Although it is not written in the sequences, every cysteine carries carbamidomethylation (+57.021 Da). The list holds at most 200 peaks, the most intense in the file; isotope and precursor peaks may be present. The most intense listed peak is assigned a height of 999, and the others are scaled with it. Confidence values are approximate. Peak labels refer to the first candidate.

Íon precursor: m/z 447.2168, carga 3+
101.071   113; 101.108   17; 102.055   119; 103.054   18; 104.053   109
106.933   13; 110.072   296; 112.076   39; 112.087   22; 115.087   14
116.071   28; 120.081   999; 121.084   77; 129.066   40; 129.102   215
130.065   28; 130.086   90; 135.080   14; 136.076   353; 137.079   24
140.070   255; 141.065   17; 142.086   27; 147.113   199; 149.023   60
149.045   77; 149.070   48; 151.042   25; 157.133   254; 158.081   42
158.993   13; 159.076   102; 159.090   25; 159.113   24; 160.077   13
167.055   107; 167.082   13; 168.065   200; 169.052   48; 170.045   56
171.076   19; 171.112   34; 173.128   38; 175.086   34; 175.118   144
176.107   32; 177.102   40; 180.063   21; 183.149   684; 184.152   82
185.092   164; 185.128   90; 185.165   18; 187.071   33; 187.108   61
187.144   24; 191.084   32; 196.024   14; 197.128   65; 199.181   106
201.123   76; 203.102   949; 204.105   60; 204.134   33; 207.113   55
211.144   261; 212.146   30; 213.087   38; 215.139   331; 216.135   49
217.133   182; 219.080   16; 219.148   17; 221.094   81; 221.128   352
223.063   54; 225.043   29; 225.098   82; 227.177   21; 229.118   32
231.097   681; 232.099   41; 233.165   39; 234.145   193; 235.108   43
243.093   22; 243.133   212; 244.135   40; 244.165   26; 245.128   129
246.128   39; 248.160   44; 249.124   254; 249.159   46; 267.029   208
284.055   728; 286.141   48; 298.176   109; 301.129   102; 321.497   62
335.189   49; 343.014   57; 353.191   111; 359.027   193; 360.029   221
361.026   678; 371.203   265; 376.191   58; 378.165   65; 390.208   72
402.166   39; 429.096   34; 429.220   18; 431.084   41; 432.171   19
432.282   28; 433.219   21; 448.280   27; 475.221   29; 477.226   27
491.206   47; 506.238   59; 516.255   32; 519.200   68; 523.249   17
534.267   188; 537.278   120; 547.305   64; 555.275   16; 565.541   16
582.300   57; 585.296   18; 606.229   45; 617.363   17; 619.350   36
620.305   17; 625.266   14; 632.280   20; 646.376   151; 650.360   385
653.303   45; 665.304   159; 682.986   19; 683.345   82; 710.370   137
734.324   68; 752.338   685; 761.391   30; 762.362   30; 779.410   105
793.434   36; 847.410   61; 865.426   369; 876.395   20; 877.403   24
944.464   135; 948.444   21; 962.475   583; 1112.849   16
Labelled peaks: 120.081 [F immonium]; 203.102 [a2]; 752.338 [y6]; 183.149 [internal-PL-CO]; 231.097 [b2]; 962.475 [y8]; 865.426 [y7]; 136.076 [Y immonium]; 110.072 [H immonium]; 371.203 [y3]; 211.144 [internal-PL]; 129.102 [y1-H2O]; 147.113 [y1]; 234.145 [y2]; 534.267 [y4]; 217.133 [internal-FP-CO]; 665.304 [y5]; 944.464 [y8-H2O]; 245.128 [internal-FP]; 102.055 [E immonium]; 353.191 [y3-H2O]; 104.053 [M immonium]; 298.176 [internal-PLS]; 301.129 [internal-YH]; 130.086 [y1-NH3]; 184.152 [internal-PL-CO+i]; 225.098 [internal-HS]; 121.084 [F immonium+i]; 201.123 [internal-LS]; 519.200 [internal-SMYH]; 734.324 [y6-H2O]; 378.165 [b3]; 321.497 [y8^3]; 847.410 [y7-H2O]; 204.105 [a2+i]; 216.135 [y2-H2O]; 232.099 [b2+i]; 177.102 [y3-H2O^2]; 173.128 [internal-LS-CO]; 213.087 [b2-H2O]; 191.084 [internal-SM-CO]; 516.255 [y4-H2O]; 212.146 [internal-PL+i]; 475.221 [b4]; 137.079 [Y immonium+i]; 433.219 [y7^2]; 432.171 [internal-MYH]; 101.108 [K immonium]; 219.080 [internal-SM]; 555.275 [y9^2]
Interpretation: TEFPLSMYHSK
P(correct): 99%
Modified residues: none; Calculated monoisotopic mass: 1338.6278 Da; Intensity explained: 52%; Cleavages seen: 9 of 10; Protein: Matrilin-4 isoform X1 (matn4, A0AC58JRA4); Species: Danio rerio; Neutral mass: 1338.629 Da

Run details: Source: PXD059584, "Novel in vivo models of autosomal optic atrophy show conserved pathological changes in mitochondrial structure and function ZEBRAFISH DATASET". Organism(s): Danio rerio. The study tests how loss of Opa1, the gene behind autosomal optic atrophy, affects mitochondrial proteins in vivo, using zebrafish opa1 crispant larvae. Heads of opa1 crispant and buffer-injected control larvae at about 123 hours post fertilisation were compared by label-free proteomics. Experimental condition: material: larval heads. The digest was prepared with trypsin. Spectra from Q Exactive. Charge deconvolution was applied to those fragments whose charge was readable.